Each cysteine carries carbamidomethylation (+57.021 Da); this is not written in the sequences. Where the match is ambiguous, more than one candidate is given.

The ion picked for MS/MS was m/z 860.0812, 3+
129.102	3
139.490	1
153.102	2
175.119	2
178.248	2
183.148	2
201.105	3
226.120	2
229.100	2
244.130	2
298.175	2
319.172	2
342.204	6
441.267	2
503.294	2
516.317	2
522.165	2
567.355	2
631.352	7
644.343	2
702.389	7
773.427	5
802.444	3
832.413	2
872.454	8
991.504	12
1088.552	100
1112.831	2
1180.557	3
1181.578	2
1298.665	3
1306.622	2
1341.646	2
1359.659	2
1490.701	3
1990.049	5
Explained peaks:
175.119 → y1
319.172 → y3
503.294 → y5
631.352 → y6
702.389 → y7
773.427 → y8
991.504 → y10
1088.552 → y11
1306.622 → y13
567.355 → b5
872.454 → b8
1359.659 → b13
1490.701 → b14
1341.646 → b13-H2O
201.105 → internal MP-CO
229.100 → internal MP
244.130 → internal DK
298.175 → internal PIS
Hits:
- IDKPISSMPSSESMPMSAAQAIGSR: 0.99
Molecular formula: C106H180N30O38S3; Precursor error: -0.7 ppm; Intensity explained: 78%; Cleavages seen: 12 of 24; Source protein: Histone-lysine N-methyltransferase 2C-like (LOC113500809, A0A7E5W9Z4); Location: 3476-3500; Protein's organism: Trichoplusia ni; Residues the ladder does not order: I1-I5, S6-M8, P9-E12, M16-S17, A21-I22, G23-S24

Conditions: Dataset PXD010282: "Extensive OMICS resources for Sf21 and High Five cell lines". Organisms in this study: Spodoptera frugiperda and Trichoplusia ni. Proteolysis was carried out with trypsin. Fragment peaks have been charge-reduced to 1+ wherever their charge could be determined.